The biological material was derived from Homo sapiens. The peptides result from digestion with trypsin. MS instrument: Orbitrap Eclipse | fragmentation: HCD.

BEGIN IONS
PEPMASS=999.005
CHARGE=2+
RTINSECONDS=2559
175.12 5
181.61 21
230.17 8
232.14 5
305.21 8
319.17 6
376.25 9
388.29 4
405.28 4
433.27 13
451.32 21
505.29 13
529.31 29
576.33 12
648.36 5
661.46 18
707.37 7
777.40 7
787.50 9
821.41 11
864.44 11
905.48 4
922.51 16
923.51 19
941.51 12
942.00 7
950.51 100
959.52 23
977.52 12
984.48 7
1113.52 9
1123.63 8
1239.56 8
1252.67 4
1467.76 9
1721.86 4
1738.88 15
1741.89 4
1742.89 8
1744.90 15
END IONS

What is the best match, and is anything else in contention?
(tmtpro)-QSQESLPGAVS(ph)PLSGR (0.99)

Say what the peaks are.
y1+ 175.12
y2+ 232.14
cleaved tag 305.21
y3+ 319.17
a1+ 405.28
b1+ 433.27
y5+ 529.31
b3+ 648.36
b4+ 777.40
b5+ 864.44
y10-H3PO4+ 922.51
b6-H2O+ 959.52
b6+ 977.52